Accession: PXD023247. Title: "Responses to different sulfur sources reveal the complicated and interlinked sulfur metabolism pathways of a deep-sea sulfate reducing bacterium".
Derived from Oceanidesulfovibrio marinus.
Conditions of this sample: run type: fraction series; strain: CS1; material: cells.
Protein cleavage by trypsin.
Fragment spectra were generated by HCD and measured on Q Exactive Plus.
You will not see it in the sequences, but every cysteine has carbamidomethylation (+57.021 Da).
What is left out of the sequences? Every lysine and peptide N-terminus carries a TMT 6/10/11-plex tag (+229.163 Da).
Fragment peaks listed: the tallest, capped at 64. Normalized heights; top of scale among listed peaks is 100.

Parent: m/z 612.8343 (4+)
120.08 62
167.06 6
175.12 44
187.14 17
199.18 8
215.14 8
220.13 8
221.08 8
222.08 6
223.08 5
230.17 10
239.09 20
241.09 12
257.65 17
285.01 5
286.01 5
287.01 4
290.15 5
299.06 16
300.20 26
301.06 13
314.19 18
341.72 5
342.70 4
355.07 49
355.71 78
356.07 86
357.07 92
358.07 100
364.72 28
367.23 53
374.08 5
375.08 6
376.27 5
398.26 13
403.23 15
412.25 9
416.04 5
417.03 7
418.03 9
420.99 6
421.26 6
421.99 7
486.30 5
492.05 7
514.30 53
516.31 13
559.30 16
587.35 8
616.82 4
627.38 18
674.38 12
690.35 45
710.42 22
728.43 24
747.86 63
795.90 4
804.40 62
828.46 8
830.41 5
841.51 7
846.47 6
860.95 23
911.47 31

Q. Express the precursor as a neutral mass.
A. First m/z − 1.00728, then × 4: 2447.308 Da.

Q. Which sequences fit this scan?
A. HFLTLLDFDRDTASALLDR
Confidence: 0.99
Other contenders: none in contention

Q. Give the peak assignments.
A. 175.12 -> y1, 290.15 -> y2, 403.23 -> y3, 516.31 -> y4, 587.35 -> y5, 674.38 -> y6, 846.47 -> y8, 559.30 -> y10 2+, 616.82 -> y11 2+, 690.35 -> y12 2+, 747.86 -> y13 2+, 804.40 -> y14 2+, 860.95 -> y15 2+, 911.47 -> y16 2+, 367.23 -> b1, 514.30 -> b2, 257.65 -> b2 2+, 627.38 -> b3, 314.19 -> b3 2+, 728.43 -> b4, 364.72 -> b4 2+, 841.51 -> b5, 421.26 -> b5 2+, 795.90 -> y14-NH3 2+, 710.42 -> b4-H2O, 355.71 -> b4-H2O 2+, 412.25 -> b5-H2O 2+, 486.30 -> a2, 187.14 -> internal LT-CO, 215.14 -> internal LT, 120.08 -> immonium F, 230.17 -> tag ion

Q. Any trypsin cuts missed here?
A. Missed cleavages: 1; C-terminal to R10.